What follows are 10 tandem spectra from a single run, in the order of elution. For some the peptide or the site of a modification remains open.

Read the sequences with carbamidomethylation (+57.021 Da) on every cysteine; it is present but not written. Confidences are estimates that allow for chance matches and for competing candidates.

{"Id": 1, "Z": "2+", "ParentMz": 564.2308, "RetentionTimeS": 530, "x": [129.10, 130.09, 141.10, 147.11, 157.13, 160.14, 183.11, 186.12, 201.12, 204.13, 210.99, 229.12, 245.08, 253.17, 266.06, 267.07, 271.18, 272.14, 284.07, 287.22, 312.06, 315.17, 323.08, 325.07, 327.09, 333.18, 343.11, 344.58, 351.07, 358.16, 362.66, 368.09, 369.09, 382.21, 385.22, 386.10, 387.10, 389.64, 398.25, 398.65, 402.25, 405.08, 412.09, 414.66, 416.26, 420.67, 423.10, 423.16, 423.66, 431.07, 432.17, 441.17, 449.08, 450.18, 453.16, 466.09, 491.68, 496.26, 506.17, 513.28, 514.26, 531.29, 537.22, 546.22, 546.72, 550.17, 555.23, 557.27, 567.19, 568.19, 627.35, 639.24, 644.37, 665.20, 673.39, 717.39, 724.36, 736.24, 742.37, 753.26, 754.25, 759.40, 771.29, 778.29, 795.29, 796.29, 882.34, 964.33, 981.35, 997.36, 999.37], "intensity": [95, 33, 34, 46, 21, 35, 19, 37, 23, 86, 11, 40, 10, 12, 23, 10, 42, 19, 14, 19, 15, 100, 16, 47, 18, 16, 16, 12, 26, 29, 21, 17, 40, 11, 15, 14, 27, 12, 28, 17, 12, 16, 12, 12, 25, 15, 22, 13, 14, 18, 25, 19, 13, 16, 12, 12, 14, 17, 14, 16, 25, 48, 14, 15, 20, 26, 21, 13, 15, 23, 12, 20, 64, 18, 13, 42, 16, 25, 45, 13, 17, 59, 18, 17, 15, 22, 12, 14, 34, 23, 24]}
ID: LDELRDEGK and an iron(III) ion in place of three protons (+52.911 Da), position not fixed by the fragments (confidence 90%)
Protein: Albumin (ALB, P02768)
Fragment ions: y1 at 147.11, y2 at 204.13, y3 at 333.18, b2 at 229.12, b3 at 358.16, b5 at 627.35, b6 at 795.29, b8 at 981.35, y1-H2O at 129.10, y1-NH3 at 130.09, y2-H2O at 186.12, y3-H2O at 315.17, y7-H2O++ at 441.17, b8-NH3 at 964.33, a2 at 201.12, prec-H2O++ at 555.23

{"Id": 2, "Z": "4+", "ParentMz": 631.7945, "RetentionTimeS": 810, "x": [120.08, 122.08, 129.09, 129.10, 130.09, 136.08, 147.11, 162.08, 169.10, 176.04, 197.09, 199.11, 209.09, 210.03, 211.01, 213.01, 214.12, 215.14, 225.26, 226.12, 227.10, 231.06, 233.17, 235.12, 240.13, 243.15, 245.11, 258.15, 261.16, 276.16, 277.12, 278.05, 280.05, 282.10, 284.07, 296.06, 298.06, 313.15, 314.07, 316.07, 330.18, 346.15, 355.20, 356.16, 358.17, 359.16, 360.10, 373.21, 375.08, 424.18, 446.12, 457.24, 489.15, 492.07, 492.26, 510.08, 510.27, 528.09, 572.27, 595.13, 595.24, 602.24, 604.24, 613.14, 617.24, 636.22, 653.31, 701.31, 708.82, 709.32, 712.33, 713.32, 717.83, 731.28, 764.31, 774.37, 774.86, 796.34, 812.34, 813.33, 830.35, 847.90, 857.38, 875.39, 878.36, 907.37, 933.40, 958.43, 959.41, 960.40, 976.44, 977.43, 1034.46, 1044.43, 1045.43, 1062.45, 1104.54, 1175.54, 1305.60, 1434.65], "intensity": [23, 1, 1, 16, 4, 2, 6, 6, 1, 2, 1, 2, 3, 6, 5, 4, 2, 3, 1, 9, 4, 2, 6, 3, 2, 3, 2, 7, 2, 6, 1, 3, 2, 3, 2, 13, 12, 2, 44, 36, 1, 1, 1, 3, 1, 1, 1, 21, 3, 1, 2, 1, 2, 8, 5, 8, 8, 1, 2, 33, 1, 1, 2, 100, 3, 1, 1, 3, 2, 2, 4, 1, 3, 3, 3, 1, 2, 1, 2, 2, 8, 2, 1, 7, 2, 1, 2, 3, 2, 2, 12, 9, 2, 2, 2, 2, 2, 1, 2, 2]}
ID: none found

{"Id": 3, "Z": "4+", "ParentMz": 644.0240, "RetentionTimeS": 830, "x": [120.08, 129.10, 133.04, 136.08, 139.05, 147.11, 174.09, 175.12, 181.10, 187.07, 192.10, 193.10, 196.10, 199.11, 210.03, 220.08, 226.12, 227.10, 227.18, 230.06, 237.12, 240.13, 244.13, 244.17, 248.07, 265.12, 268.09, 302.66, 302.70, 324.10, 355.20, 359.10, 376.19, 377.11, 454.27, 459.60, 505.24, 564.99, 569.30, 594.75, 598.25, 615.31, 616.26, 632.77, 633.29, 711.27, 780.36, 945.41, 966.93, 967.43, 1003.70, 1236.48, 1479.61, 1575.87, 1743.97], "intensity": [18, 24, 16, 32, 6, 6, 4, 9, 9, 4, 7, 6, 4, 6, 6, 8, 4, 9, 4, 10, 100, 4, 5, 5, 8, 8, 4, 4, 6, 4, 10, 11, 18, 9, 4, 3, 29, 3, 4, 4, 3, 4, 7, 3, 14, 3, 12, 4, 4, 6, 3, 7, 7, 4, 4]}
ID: TYCSEPEKVDKDN(-nh3)EDFQESNR (confidence 35%) or none of these (confidence 65%)
Fragment ions: y1 at 175.12, y3 at 376.19, y4 at 505.24, y5 at 633.29, y6 at 780.36, y10 at 1236.48, y12 at 1479.61, y16++ at 966.93, b2 at 265.12, y5-NH3 at 616.26, a2 at 237.12, internal EP-CO at 199.11, internal CS-CO at 220.08, internal EP at 227.10, internal CS-H2O at 230.06, internal CS at 248.07, internal YC at 324.10, internal PEK at 355.20, internal CSE-H2O at 359.10, internal CSE at 377.11, immonium F at 120.08, immonium C(cam) at 133.04, immonium Y at 136.08, y16++ 13C at 967.43

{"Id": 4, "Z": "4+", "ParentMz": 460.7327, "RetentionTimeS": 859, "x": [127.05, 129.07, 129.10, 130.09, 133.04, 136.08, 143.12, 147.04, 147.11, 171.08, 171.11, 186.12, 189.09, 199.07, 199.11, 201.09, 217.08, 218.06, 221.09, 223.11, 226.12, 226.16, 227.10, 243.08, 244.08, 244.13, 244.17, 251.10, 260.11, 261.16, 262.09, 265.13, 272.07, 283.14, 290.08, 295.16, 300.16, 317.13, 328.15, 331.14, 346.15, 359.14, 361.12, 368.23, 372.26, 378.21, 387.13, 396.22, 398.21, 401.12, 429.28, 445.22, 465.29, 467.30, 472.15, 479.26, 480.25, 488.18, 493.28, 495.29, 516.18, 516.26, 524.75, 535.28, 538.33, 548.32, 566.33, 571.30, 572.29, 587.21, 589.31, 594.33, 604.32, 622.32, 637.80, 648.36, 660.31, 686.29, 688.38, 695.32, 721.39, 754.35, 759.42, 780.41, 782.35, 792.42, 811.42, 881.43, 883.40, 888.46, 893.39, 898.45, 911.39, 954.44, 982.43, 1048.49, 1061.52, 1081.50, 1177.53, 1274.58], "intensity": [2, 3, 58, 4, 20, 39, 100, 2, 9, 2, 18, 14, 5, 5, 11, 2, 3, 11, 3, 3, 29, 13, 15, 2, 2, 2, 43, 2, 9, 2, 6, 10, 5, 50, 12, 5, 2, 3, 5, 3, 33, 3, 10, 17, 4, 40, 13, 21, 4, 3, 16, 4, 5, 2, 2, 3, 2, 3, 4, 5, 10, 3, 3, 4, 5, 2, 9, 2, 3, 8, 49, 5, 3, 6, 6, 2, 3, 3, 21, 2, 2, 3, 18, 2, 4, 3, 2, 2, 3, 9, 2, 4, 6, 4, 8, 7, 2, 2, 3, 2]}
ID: AVGD(-h2o)KLPECEAVCGKPK (confidence 85%) or none of these (confidence 15%)
Fragment ions: y1 at 147.11, y2 at 244.17, y3 at 372.26, y4 at 429.28, y5 at 589.31, y5++ at 295.16, y6 at 688.38, y7 at 759.42, y8 at 888.46, y9 at 1048.49, y9++ at 524.75, y10 at 1177.53, y11 at 1274.58, y11++ at 637.80, b2 at 171.11, b6 at 566.33, b8 at 792.42, b10 at 1081.50, y1-H2O at 129.10, y1-NH3 at 130.09, y2-H2O at 226.16, b6-H2O at 548.32, a2 at 143.12, a6 at 538.33, internal GD(-h2o)K at 283.14, internal VCG at 317.13, internal AVC at 331.14, internal CGK at 346.15, internal CEA at 361.12, internal PEC at 387.13, internal GD(-h2o)KL at 396.22, internal VCGK at 445.22, internal PECE at 516.18, internal PECEA at 587.21, immonium C(cam) at 133.04

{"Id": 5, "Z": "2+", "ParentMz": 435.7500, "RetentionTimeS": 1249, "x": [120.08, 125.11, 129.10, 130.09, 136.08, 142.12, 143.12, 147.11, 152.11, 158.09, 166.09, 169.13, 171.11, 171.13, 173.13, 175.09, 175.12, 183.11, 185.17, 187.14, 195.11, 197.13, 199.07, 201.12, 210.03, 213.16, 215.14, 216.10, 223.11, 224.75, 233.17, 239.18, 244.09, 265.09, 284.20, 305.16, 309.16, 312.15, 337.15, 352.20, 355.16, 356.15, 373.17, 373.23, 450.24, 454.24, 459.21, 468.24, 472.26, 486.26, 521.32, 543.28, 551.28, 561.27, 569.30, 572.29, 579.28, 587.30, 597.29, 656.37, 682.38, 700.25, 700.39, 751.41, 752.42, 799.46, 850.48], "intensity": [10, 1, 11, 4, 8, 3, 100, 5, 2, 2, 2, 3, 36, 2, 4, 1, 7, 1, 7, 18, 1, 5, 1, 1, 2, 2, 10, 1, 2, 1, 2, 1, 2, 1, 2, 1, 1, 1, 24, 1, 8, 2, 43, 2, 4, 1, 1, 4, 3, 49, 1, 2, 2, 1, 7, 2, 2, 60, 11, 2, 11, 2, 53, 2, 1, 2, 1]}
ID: AVLTID(-h2o)EK (confidence 70%) or AVLTIDE(-h2o)K (confidence 20%)
The site of the modification is ambiguous.
Fragment ions (first sequence): y1 at 147.11, y3 at 373.17, y4 at 486.26, y5 at 587.30, y6 at 700.39, y7 at 799.46, b2 at 171.11, b3 at 284.20, y1-H2O at 129.10, y1-NH3 at 130.09, y3-H2O at 355.16, y3-NH3 at 356.15, y4-H2O at 468.24, y5-H2O at 569.30, y6-H2O at 682.38, a2 at 143.12, internal VL-CO at 185.17, internal LT-CO at 187.14, internal LT-H2O at 197.13, internal VL at 213.16, internal LT at 215.14, internal TID(-h2o) at 312.15

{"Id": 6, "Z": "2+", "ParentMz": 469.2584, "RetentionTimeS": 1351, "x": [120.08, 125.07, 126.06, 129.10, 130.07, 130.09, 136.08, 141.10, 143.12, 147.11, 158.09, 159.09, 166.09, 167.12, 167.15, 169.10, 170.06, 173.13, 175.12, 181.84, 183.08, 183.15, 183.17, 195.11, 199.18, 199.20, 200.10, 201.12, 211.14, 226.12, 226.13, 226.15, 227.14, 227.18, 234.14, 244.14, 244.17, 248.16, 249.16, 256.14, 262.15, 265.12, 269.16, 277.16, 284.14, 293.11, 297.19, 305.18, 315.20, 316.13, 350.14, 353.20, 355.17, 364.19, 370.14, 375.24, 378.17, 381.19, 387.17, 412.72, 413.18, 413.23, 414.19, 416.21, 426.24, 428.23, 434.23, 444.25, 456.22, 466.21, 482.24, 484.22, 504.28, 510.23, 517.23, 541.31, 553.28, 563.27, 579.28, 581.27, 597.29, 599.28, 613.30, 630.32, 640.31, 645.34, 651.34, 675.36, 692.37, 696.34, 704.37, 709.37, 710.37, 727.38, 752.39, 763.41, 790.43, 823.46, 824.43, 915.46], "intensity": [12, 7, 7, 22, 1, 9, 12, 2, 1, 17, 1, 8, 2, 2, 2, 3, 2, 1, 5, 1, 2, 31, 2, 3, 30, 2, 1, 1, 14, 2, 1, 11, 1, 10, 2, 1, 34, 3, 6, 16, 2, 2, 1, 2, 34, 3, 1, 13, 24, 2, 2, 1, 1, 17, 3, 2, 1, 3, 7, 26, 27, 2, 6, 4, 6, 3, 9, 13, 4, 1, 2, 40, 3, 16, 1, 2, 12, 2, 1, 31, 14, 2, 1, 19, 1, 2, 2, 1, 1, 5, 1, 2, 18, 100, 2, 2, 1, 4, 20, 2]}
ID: no peptide assigned

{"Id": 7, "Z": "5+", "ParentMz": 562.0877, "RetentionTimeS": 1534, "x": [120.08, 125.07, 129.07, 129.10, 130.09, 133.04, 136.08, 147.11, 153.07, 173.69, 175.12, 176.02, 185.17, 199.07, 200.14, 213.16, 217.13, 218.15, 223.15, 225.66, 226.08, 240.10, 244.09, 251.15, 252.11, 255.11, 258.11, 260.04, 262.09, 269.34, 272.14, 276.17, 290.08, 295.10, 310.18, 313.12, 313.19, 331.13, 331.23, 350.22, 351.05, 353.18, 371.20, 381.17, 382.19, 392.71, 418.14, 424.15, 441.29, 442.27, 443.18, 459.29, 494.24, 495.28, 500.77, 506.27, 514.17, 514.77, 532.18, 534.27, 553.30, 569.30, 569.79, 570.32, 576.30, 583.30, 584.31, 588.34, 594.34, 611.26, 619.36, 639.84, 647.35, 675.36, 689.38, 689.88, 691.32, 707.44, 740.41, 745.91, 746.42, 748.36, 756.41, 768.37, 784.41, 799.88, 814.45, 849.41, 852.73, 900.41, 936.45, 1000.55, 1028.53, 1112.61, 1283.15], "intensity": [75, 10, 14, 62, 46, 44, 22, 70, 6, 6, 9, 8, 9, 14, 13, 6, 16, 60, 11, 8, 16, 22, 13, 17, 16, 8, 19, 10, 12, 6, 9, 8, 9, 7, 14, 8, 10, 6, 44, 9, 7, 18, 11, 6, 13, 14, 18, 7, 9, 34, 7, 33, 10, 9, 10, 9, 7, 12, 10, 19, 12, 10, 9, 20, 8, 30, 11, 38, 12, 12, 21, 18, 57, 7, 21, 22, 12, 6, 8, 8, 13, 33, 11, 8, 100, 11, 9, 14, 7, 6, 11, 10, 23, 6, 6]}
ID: DRVYIHPFHLVIHNESTCEQLAK (confidence 99%)
Protein: Angiotensinogen (AGT, P01019)
Peptide ends: one end was not made by the enzyme
Fragment ions: y1 at 147.11, y2 at 218.15, y3 at 331.23, y4 at 459.29, y5 at 588.34, y6 at 748.36, y7 at 849.41, y8 at 936.45, b2 at 272.14, b3 at 371.20, b4 at 534.27, b5 at 647.35, b6 at 784.41, b6++ at 392.71, b8 at 1028.53, b8++ at 514.77, b9++ at 583.30, b10++ at 639.84, b11++ at 689.38, b12++ at 745.91, b13++ at 814.45, y1-H2O at 129.10, y1-NH3 at 130.09, y2-H2O at 200.14, y4-NH3 at 442.27, y5-H2O at 570.32, b2-NH3 at 255.11, a5 at 619.36, a6 at 756.41, internal LV-CO at 185.17, internal LV at 213.16, internal IH-CO at 223.15, internal NE-H2O at 226.08, internal EQ-H2O at 240.10, internal NE at 244.09, internal IH at 251.15, internal HN at 252.11, internal EQ at 258.11, internal TC at 262.09, internal CE at 290.08, internal QLA at 313.19, internal NES at 331.13, internal HLV at 350.22, internal HPF at 382.19, internal CEQ at 418.14, internal IHNE at 494.24, internal PFHLV at 594.34, immonium F at 120.08, immonium C(cam) at 133.04, immonium Y at 136.08, b11++ 13C at 689.88, b12++ 13C at 746.42

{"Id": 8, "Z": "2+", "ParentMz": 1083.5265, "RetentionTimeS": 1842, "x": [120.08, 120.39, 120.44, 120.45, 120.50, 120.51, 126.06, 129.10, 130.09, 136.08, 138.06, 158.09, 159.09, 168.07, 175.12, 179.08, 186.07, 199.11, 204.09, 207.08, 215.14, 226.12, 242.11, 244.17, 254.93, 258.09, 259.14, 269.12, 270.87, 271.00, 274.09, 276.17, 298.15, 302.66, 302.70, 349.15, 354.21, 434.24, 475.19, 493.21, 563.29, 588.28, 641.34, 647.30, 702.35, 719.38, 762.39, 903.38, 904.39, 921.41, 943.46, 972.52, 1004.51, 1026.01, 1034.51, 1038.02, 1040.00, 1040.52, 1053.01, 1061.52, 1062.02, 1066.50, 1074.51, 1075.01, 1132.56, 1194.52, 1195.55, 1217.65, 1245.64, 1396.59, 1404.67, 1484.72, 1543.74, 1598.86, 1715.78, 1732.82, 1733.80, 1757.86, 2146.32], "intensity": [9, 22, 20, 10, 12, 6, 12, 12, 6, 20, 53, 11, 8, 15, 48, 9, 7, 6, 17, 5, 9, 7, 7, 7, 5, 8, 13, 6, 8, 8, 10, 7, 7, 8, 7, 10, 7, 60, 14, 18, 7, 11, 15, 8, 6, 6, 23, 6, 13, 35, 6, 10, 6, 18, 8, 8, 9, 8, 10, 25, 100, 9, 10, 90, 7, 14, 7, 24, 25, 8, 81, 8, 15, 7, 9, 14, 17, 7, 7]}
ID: (carb)-YGQTIRPICLPCTEGTTR (confidence 90%)
Protein: Complement factor B (CFB, P00751)
Fragment ions: y1 at 175.12, y2 at 276.17, y4 at 434.24, y5 at 563.29, y8 at 921.41, y9 at 1034.51, y10 at 1194.52, y12 at 1404.67, b1 at 207.08, b4 at 493.21, b6 at 762.39, b8 at 972.52, b9 at 1132.56, b10 at 1245.64, b14 at 1732.82, y1-NH3 at 158.09, y2-NH3 at 259.14, y6-NH3 at 647.30, y8-NH3 at 904.39, y13-NH3 at 1543.74, y15-NH3 at 1757.86, y16-NH3++ at 943.46, b4-H2O at 475.19, b5-H2O at 588.28, b12-H2O at 1484.72, b14-NH3 at 1715.78, a1 at 179.08, a10 at 1217.65, prec-H2O++ at 1074.51, prec-NH3++ at 1075.01, internal TI at 215.14, internal PC at 258.09, immonium Y at 136.08

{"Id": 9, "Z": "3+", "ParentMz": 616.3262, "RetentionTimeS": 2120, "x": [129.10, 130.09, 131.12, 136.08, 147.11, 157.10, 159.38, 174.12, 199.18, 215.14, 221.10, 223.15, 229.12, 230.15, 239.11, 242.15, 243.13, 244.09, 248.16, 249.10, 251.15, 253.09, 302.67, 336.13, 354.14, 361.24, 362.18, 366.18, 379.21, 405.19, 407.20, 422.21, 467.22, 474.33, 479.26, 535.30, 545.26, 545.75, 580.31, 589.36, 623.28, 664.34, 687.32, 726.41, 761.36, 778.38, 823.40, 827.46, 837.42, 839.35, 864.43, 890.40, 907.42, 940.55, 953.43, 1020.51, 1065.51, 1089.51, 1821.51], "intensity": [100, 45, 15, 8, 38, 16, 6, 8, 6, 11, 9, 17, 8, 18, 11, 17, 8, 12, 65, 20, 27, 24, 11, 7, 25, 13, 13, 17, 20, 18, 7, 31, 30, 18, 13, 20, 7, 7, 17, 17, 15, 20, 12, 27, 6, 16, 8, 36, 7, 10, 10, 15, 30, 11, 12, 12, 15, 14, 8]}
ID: (carb)-LQHLENELTHDIITK (confidence 85%) or none of these (confidence 15%)
Protein: Alpha-1-antitrypsin (SERPINA1, P01009)
Fragment ions: y1 at 147.11, y2 at 248.16, y3 at 361.24, y4 at 474.33, y5 at 589.36, y6 at 726.41, y7 at 827.46, y8 at 940.55, b1 at 157.10, b3 at 422.21, b4 at 535.30, b5 at 664.34, b6 at 778.38, b7 at 907.42, b8 at 1020.51, b11++ at 687.32, y1-NH3 at 130.09, y2-H2O at 230.15, y14-NH3++ at 837.42, b3-NH3 at 405.19, b6-NH3 at 761.36, b7-NH3 at 890.40, a1 at 129.10, internal LT at 215.14, internal TH-H2O at 221.10, internal HL-CO at 223.15, internal DI at 229.12, internal TH at 239.11, internal LE at 243.13, internal EN at 244.09, internal HL at 251.15, internal HD at 253.09, internal THD-H2O at 336.13, internal THD at 354.14, internal HDI at 366.18, internal QHL at 379.21, internal LTHD at 467.22, internal HDII at 479.26

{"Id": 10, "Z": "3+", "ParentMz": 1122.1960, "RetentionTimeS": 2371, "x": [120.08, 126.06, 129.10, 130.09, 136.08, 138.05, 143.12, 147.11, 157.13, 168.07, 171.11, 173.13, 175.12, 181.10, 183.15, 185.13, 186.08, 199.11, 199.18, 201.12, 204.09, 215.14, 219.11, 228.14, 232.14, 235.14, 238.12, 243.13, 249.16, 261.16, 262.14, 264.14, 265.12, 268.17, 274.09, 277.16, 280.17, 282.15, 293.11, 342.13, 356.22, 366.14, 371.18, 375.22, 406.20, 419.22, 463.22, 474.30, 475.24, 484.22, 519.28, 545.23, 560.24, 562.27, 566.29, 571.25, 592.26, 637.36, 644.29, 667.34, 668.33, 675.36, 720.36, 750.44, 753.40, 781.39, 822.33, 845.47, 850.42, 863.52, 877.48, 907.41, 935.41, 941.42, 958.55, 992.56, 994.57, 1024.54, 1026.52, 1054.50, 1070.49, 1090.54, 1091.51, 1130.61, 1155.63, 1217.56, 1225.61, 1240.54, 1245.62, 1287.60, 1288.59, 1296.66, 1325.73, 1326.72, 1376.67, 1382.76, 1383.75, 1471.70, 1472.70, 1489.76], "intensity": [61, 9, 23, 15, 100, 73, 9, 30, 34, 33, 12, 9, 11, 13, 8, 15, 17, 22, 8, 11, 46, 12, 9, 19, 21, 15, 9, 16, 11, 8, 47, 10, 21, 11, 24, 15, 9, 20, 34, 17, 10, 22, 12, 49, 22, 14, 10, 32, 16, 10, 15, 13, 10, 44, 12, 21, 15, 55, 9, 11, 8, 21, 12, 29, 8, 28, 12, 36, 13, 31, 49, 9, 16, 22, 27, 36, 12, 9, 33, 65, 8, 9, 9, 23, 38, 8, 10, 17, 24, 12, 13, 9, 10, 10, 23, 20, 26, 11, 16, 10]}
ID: M(ox)GPT(-h2o)VSPICLPGTSSDYNLMDGDLGLISGWGR (confidence 55%) or M(ox)GPTVS(-h2o)PICLPGTSSDYNLMDGDLGLISGWGR (confidence 25%) or MGP(ox)T(-h2o)VSPICLPGTSSDYNLMDGDLGLISGWGR (confidence 5%) or none of these (confidence 15%)
The site of the modification is ambiguous.
Protein: Complement C1s subcomponent (C1S, P09871)
Fragment ions (first sequence): y1 at 175.12, y2 at 232.14, y4 at 475.24, y5 at 562.27, y6 at 675.36, y8 at 845.47, y9 at 958.55, y11 at 1130.61, y12 at 1245.62, y13 at 1376.67, y14 at 1489.76, b5 at 484.22, b6 at 571.25, b8 at 781.39, b9 at 941.42, b10 at 1054.50, y14-NH3 at 1472.70, y20-NH3++ at 1070.49, b3-CH4SO at 238.12, a8 at 753.40, a10 at 1026.52, internal LPG at 268.17, internal PT(-h2o)V at 280.17, immonium Y at 136.08

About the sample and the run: The sample under study is from Homo sapiens. Proteins were digested with trypsin. Which instrument and fragmentation? Q Exactive HF and HCD.